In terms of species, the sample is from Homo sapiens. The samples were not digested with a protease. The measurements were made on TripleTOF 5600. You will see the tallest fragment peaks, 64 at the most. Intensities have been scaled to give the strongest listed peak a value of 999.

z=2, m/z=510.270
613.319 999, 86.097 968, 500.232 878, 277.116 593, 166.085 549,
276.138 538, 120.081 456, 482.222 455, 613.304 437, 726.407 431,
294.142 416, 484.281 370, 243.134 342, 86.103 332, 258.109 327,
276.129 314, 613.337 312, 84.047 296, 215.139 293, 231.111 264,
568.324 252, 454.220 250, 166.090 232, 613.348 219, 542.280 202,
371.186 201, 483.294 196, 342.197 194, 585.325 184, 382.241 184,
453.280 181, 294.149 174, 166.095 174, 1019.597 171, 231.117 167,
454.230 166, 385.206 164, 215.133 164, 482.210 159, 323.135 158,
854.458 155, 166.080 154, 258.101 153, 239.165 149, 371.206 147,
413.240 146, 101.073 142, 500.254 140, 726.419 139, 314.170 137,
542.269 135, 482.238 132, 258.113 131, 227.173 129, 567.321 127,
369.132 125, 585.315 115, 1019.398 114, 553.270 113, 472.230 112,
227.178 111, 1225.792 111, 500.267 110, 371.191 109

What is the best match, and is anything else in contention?
LEAADLLQF - 90%

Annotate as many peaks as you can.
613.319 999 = b6, 86.097 968 = Imm-L/I, 500.232 878 = b5, 277.116 593 = y2-NH3, 166.085 549 = y1,
276.138 538 = none, 120.081 456 = Imm-F, 482.222 455 = b5-H2O, 613.304 437 = none, 726.407 431 = b7,
294.142 416 = y2, 484.281 370 = none, 243.134 342 = b2, 86.103 332 = none, 258.109 327 = internal AAD,
276.129 314 = y2-H2O, 613.337 312 = none, 84.047 296 = Imm-E-H2O, 215.139 293 = a2, 231.111 264 = none,
568.324 252 = none, 454.220 250 = none, 166.090 232 = none, 613.348 219 = none, 542.280 202 = none,
371.186 201 = none, 483.294 196 = none, 342.197 194 = internal DLL, 585.325 184 = a6, 382.241 184 = none,
453.280 181 = none, 294.149 174 = none, 166.095 174 = none, 1019.597 171 = none, 231.117 167 = none,
454.230 166 = none, 385.206 164 = b4, 215.133 164 = none, 482.210 159 = none, 323.135 158 = none,
854.458 155 = b8, 166.080 154 = none, 258.101 153 = none, 239.165 149 = none, 371.206 147 = none,
413.240 146 = internal ADLL, 101.073 142 = Imm-Q, 500.254 140 = none, 726.419 139 = none, 314.170 137 = b3,
542.269 135 = none, 482.238 132 = none, 258.113 131 = none, 227.173 129 = internal LL, 567.321 127 = none,
369.132 125 = none, 585.315 115 = none, 1019.398 114 = none, 553.270 113 = none, 472.230 112 = none,
227.178 111 = none, 1225.792 111 = none, 500.267 110 = none, 371.191 109 = internal AADL

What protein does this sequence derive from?
Kelch-like protein 23 (KLHL23, Q8NBE8), residues 111 to 119.

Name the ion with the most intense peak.
m/z 613.319: b6, the first 6 residues (LEAADL), charge 1+.